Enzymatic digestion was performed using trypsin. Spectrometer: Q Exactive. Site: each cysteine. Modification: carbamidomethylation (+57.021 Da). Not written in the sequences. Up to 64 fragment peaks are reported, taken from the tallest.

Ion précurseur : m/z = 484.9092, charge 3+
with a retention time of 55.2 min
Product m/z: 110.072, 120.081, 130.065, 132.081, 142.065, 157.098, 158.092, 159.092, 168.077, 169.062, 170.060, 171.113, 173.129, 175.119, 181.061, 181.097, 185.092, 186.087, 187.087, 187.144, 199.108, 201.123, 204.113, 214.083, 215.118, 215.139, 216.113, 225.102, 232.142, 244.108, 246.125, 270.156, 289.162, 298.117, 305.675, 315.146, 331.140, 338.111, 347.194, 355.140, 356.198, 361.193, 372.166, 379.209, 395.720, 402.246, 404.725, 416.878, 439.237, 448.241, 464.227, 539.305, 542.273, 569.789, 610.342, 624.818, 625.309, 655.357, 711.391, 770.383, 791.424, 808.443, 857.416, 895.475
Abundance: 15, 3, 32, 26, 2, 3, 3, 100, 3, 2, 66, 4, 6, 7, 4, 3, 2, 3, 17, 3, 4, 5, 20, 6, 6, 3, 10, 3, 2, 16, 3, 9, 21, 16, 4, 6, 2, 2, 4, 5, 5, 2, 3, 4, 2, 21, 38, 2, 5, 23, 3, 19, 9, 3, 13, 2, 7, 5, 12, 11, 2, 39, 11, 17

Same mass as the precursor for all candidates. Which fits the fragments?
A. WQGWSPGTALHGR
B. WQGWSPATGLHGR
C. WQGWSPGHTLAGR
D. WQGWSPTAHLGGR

Choice D, WQGWSPTAHLGGR. How many b and y ions match? 11 for A, 13 for B, 11 for C and 17 for D.

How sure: 99%
Fragment annotation: 159.092 is immonium W | 808.443 is y8 | 404.725 is y8^2 | 448.241 is y9^2 | 402.246 is y4 | 289.162 is y3 | 539.305 is y5 | 895.475 is y9 | 244.108 is int(GW) | 298.117 is b2-NH3 | 110.072 is immonium H | 610.342 is y6 | 711.391 is y7 | 216.113 is int(GW-CO) | 270.156 is y5^2 | 175.119 is y1 | 625.309 is y12-NH3^2 | 315.146 is b2 | 439.237 is y9-H2O^2 | 355.140 is b3-NH3 | 356.198 is y7^2 | 171.113 is int(LG) | 347.194 is y7-H2O^2 | 305.675 is y6^2 | 199.108 is int(PT) | 186.087 is int(QG) | 157.098 is int(SP-CO) | 181.097 is int(PT-H2O) | 372.166 is b3 | 569.789 is y11^2 | 158.092 is y1-NH3 | 624.818 is y12-H2O^2 | 185.092 is int(SP) | 331.140 is int(GWS) | 232.142 is y2 | 395.720 is y8-H2O^2
Probable second peptide in the scan: LSDIYGFR/2 at m/z 485.75, with 201.123 is b2 | 379.209 is y3 | 542.273 is y4 | 655.357 is y5 | 770.383 is y6 | 857.416 is y7